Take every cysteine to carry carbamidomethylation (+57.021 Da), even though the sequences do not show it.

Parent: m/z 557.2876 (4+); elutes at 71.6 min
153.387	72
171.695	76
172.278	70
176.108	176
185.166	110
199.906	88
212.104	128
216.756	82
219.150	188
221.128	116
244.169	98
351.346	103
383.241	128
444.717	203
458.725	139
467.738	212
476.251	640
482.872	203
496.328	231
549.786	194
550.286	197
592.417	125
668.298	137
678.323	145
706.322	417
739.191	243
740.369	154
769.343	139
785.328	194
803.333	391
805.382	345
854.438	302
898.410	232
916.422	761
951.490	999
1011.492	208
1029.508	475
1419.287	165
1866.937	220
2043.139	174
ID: FTDHGSTGILVFPNEDLHVK
Match confidence: 0.90
Mods: none
Matched intensity: 63%
Backbone bonds with an ion: 8 of 19
Neutral mass: 2225.121 Da
Peptide ends: one end was not made by the enzyme
Ions assigned:
- 212.104: int. PN
- 221.128: a2+
- 383.241: y3+
- 467.738: y8-NH3++
- 476.251: y8++
- 496.328: y4+
- 549.786: y9++
- 550.286: y9++ isotope
- 706.322: int. PNEDLH
- 785.328: b8-H2O+
- 803.333: b8+
- 854.438: y7+
- 898.410: b9-H2O+
- 916.422: b9+
- 951.490: y8+
- 1011.492: b10-H2O+
- 1029.508: b10+

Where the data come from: About 500–700 shells per sample digested in TEAB with proteinase K plus trypsin, proteinase K alone, or elastase; C18 tip cleanup; nanoUHPLC on an Aurora C18 column; Q Exactive HCD data-dependent acquisition at three scan ranges. Recorded for this sample: organism: Schmidingerella; strain: SPMC 176; material: shells; medium: artificial seawater with f/2 medium, fed Heterocapsa triquetra and Isochrysis galbana; extract: proteinase K then trypsin digest. The digesting enzyme was trypsin. Tandem mass spectra were obtained on Q Exactive by means of HCD fragmentation.